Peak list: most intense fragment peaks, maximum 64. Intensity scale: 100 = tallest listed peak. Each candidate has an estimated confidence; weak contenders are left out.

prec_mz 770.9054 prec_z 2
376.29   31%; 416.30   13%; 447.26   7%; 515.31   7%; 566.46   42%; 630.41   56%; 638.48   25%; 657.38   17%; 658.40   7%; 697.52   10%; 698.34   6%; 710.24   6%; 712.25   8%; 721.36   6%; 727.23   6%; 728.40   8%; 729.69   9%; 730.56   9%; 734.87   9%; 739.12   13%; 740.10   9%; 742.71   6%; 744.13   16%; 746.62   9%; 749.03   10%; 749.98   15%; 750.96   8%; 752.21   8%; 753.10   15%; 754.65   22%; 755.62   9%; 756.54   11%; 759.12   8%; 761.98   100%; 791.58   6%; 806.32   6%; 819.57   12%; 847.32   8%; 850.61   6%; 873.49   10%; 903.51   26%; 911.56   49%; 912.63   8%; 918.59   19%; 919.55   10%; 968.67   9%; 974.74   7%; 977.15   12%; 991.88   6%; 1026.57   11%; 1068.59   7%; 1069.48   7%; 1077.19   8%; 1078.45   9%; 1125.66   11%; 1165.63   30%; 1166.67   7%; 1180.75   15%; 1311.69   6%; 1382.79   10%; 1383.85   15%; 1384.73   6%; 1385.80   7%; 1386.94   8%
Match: (tmt)-WVDGTDFDK(tmt) (confidence 99%)
Modified residues: a TMT 6/10/11-plex tag on the N-terminus and a TMT 6/10/11-plex tag on K9
Theoretical neutral mass: 1539.7975 Da
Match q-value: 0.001
Annotated peaks: {"y1+": 376.29, "b1+": 416.30, "y6-H2O++": 447.26, "b2+": 515.31, "b3+": 630.41, "y3+": 638.48, "precursor-H2O++": 761.98, "b6+": 903.51, "y6+": 911.56, "y6+ M+1": 912.63, "y7+": 1026.57, "y8+": 1125.66, "b8+": 1165.63, "b8+ M+1": 1166.67}

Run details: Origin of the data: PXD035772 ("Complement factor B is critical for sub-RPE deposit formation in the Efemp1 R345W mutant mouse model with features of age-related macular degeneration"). The analysed material came from Mus musculus. The sample was digested using trypsin. Instrument: Orbitrap Fusion Lumos, CID. Fragment tolerance: 0.5 m/z.